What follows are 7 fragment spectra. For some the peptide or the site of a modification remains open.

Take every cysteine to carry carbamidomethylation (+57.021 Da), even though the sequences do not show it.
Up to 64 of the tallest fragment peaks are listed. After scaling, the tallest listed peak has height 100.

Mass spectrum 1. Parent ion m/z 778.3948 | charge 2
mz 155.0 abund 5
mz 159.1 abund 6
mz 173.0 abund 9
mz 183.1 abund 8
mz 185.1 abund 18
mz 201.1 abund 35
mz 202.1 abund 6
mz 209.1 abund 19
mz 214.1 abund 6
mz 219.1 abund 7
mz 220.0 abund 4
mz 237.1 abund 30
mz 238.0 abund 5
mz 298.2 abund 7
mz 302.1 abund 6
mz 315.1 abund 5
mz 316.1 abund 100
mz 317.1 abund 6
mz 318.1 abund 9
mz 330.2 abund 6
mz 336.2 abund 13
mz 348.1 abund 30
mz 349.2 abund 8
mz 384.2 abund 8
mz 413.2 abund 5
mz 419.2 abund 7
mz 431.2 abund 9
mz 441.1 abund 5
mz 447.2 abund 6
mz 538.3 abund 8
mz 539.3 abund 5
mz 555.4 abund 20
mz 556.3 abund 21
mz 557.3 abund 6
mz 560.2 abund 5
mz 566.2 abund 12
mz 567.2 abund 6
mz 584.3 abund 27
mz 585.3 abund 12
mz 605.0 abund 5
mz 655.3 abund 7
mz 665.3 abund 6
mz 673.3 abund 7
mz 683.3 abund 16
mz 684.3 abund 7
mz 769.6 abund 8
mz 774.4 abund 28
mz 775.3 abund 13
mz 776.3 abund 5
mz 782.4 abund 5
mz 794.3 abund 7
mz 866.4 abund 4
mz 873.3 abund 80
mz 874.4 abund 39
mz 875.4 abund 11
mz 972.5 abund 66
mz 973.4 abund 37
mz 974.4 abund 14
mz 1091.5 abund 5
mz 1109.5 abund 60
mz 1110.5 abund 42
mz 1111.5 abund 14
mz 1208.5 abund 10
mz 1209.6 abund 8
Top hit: EAFVHVVTLEDMR(+10) (confidence 99%)
Peak identities: 316.1 [y2], 873.3 [y7], 972.5 [y8], 1109.5 [y9], 1110.5 [y9 isotope], 874.4 [y7 isotope], 973.4 [y8 isotope], 201.1 [b2], 348.1 [b3], 774.4 [y6], 584.3 [b5], 556.3 [a5], 555.4 [y9++], 185.1 [y1], 683.3 [b6], 775.3 [y6 isotope], 566.2 [b5-H2O], 585.3 [b5 isotope], 1208.5 [y10], 173.0 [a2], 431.2 [y3], 769.6 [prec-H2O++], 183.1 [b2-H2O], 1209.6 [y10 isotope], 298.2 [y2-H2O], 673.3 [y5], 684.3 [b6 isotope], 419.2 [a4], 447.2 [b4], 330.2 [b3-H2O], 665.3 [b6-H2O], 1091.5 [y9-H2O], 560.2 [y4], 413.2 [y3-H2O], 782.4 [b7], 605.0 [y10++], 866.4 [b8-NH3]

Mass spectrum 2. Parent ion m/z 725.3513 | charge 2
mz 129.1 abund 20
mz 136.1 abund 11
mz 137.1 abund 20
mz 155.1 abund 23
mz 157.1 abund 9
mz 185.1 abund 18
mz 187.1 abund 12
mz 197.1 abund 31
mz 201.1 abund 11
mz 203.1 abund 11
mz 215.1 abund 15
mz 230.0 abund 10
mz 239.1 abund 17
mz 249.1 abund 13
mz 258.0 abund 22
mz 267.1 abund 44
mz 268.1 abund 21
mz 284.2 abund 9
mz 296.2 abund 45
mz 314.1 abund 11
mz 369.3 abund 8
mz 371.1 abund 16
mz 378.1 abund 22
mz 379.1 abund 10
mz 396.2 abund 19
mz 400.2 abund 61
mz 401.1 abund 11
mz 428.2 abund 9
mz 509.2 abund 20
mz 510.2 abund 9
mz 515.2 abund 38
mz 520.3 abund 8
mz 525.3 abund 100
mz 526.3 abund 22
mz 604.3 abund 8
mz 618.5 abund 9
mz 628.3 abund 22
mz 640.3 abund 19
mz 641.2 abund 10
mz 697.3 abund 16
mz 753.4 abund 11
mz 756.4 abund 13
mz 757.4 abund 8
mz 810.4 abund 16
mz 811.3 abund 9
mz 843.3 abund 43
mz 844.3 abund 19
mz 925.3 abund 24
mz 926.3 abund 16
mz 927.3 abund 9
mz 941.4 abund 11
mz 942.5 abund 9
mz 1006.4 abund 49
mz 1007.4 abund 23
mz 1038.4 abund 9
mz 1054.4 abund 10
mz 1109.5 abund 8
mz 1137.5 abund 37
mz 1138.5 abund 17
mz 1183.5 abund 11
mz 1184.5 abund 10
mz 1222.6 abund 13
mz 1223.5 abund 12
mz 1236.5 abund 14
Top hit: HEELMLGDPCLK(+8) (confidence 99%)
Peak identities: 525.3 [y4], 267.1 [b2], 925.3 [b8], 155.1 [y1], 526.3 [y4 isotope], 378.1 [b3-H2O], 509.2 [b4], 137.1 [y1-H2O], 640.3 [y5 or b5], 396.2 [b3], 239.1 [a2], 810.4 [b7 or y7], 926.3 [b8 isotope], 697.3 [y6], 249.1 [b2-H2O], 1183.5 [y10], 941.4 [y8], 753.4 [b6], 1054.4 [y9], 1184.5 [y10 isotope], 510.2 [b4 isotope], 428.2 [y3]

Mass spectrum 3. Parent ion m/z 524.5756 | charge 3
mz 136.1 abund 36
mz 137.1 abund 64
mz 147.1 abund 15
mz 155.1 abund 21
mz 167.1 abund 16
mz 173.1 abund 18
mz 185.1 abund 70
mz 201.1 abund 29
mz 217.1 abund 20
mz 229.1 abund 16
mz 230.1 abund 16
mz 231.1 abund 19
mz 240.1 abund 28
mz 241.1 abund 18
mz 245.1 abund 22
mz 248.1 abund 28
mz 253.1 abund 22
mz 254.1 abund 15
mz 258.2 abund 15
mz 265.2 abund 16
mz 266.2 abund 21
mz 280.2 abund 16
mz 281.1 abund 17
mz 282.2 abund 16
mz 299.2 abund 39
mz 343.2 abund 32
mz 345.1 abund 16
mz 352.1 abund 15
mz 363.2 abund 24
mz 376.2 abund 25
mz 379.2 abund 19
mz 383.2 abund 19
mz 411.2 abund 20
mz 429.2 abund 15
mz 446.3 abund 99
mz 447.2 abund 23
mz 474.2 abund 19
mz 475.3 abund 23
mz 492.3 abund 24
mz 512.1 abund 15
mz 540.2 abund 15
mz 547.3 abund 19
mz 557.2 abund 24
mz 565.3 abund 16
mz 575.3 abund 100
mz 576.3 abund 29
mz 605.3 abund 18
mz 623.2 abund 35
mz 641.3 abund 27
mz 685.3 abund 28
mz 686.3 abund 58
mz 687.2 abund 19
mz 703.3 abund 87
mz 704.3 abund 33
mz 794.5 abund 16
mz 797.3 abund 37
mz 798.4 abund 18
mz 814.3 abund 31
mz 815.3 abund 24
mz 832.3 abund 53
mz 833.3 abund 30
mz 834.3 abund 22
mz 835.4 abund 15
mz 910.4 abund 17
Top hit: EK(+8)DEMVEQEFNR(+10) (confidence 99%)
Peak identities: 575.3 [y4], 446.3 [y3], 703.3 [y5], 185.1 [y1], 832.3 [y6], 299.2 [y2], 623.2 [b5-H2O], 704.3 [y5 isotope], 833.3 [y6 isotope], 576.3 [y4 isotope], 685.3 [y5-H2O or b11-H2O++], 641.3 [b5], 363.2 [b3-H2O], 447.2 [y3 isotope], 266.2 [b2], 281.1 [y2-H2O], 167.1 [y1-H2O], 352.1 [y5++], 429.2 [y3-NH3]

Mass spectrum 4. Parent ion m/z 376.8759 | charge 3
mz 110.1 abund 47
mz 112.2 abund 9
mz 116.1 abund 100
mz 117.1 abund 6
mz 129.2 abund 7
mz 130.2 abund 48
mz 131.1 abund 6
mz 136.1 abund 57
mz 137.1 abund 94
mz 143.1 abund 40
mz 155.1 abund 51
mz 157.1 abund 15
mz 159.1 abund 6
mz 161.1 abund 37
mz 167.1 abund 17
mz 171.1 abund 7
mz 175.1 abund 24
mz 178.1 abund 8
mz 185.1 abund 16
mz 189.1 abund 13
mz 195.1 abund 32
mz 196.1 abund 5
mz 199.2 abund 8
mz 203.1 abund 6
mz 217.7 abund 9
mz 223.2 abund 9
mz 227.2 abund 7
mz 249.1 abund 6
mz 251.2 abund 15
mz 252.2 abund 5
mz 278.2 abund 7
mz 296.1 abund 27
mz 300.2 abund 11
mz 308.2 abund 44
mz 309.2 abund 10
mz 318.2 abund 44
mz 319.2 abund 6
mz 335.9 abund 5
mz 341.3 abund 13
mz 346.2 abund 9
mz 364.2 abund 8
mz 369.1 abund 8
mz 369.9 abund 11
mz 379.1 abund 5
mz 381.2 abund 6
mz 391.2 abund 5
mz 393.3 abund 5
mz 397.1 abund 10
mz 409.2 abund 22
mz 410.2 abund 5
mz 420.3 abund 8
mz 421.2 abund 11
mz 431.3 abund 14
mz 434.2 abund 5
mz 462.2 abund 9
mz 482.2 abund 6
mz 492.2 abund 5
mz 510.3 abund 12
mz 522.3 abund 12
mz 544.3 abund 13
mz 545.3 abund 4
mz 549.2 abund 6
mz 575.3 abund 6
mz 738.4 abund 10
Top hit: STTTGHLIYK(+8) (confidence 99%)
Peak identities: 137.1 [y1-H2O], 136.1 [immonium Y], 155.1 [y1], 110.1 [immonium H], 318.2 [y2], 161.1 [a2], 431.3 [y3], 189.1 [b2], 544.3 [y4], 341.3 [y5++], 369.9 [y6++], 300.2 [y2-H2O], 738.4 [y6], 420.3 [y7++], 171.1 [b2-H2O], 391.2 [b4], 545.3 [y4 isotope]

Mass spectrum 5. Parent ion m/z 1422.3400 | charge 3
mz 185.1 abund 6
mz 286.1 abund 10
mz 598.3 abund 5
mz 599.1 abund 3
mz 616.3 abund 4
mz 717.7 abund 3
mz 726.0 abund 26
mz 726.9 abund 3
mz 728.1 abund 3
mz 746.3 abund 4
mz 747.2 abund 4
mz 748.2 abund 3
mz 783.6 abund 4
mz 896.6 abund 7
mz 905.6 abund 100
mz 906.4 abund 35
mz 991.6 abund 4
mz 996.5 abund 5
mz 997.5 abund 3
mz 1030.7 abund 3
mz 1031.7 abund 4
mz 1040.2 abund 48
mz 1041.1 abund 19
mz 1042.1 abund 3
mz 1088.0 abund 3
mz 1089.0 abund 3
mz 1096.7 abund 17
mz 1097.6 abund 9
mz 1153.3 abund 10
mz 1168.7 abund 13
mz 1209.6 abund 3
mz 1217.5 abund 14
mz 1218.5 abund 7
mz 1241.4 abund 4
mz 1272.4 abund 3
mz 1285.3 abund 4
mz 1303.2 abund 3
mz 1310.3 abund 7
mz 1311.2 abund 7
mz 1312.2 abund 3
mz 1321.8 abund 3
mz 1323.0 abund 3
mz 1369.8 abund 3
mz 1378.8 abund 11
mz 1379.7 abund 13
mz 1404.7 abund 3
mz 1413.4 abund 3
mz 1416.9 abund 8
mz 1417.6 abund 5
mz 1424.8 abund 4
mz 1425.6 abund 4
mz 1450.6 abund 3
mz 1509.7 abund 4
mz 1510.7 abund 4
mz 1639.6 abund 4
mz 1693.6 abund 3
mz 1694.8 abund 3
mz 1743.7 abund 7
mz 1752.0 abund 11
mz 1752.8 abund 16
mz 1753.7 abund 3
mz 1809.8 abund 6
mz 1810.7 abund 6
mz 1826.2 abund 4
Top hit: unknown

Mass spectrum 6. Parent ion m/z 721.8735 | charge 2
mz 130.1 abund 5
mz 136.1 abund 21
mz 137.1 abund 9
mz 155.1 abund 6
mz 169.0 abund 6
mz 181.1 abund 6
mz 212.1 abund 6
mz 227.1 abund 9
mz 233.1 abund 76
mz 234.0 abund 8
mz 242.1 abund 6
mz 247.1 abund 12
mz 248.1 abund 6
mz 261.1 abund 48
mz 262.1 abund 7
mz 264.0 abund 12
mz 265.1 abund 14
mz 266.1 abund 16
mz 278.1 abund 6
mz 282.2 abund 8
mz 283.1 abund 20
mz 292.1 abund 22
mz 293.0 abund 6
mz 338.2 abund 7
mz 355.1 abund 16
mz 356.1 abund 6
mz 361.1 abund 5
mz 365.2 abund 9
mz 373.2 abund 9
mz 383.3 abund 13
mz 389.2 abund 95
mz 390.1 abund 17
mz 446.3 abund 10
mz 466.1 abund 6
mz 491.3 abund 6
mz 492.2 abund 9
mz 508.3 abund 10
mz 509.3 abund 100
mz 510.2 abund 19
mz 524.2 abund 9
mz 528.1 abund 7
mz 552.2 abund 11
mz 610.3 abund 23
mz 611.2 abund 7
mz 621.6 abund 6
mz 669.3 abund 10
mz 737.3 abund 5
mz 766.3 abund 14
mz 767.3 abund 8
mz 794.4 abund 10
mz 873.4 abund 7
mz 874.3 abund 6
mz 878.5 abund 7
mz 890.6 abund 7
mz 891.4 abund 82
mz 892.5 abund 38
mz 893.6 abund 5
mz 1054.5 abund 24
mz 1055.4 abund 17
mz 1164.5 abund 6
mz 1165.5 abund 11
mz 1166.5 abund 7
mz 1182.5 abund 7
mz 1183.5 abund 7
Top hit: PYQYPALTPEQK(+8) (confidence 99%)
Peak identities: 509.3 [y4], 389.2 [b3], 891.4 [y8], 233.1 [a2], 261.1 [b2], 892.5 [y8 isotope], 1054.5 [y9], 610.3 [y5], 136.1 [immonium Y], 283.1 [y2], 510.2 [y4 isotope], 390.1 [b3 isotope], 1055.4 [y9 isotope], 266.1 [y2-NH3], 265.1 [y2-H2O], 1165.5 [y10-NH3], 552.2 [b4], 446.3 [y8++], 794.4 [y7], 524.2 [a4], 492.2 [y4-NH3], 1166.5 [y10-NH3 isotope], 873.4 [y8-H2O], 1182.5 [y10], 611.2 [y5 isotope], 491.3 [y4-H2O], 1164.5 [y10-H2O], 155.1 [y1], 361.1 [a3]

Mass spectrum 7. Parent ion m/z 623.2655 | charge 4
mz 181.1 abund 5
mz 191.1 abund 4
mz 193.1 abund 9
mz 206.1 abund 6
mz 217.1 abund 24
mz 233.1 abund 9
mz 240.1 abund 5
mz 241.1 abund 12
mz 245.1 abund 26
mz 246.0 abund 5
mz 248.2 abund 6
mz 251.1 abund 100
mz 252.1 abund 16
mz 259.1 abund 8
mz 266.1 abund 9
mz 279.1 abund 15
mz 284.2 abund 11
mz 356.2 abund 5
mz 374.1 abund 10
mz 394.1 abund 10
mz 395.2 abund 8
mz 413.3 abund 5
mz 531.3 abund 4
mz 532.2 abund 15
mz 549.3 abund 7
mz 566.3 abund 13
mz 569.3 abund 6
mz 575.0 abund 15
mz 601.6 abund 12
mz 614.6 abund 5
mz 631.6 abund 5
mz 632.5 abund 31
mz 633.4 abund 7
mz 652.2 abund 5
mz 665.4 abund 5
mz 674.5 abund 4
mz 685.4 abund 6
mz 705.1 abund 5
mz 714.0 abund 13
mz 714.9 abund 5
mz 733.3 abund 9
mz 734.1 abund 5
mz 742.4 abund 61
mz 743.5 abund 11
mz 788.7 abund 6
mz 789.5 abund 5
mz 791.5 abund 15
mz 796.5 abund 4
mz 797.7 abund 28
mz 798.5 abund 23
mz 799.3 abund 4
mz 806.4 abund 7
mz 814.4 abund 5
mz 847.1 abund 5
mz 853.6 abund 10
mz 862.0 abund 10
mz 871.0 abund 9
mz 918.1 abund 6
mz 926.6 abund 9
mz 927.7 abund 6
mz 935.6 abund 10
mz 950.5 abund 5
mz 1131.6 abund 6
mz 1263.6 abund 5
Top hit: DYDEEEQGYDS(ph)EK(+8)EK(+8)K(+8)EEK(+8) (confidence 99%)
Peak identities: 251.1 [a2], 742.4 [y12-H3PO4++], 632.5 [y10-H3PO4++], 532.2 [y4-NH3], 279.1 [b2], 791.5 [y12++], 575.0 [y9-H3PO4++], 714.0 [y11-H3PO4++], 284.2 [y2], 935.6 [y15-H3PO4++], 394.1 [b3], 871.0 [y14-H3PO4++], 266.1 [y2-H2O], 549.3 [y4], 806.4 [y13-H3PO4++], 685.4 [y5], 814.4 [y6], 413.3 [y3], 652.2 [b5], 950.5 [y7], 1263.6 [y10-H3PO4], 531.3 [y4-H2O], 796.5 [y6-H2O]

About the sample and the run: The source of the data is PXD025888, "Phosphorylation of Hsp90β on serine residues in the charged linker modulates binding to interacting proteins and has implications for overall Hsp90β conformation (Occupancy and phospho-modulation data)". The sample was taken from Homo sapiens. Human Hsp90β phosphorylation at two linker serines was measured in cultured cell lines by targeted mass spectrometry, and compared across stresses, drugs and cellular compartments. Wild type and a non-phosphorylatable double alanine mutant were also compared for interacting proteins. Run on Orbitrap Fusion. Fragments were measured at unit resolution, so match them within 0.5 m/z.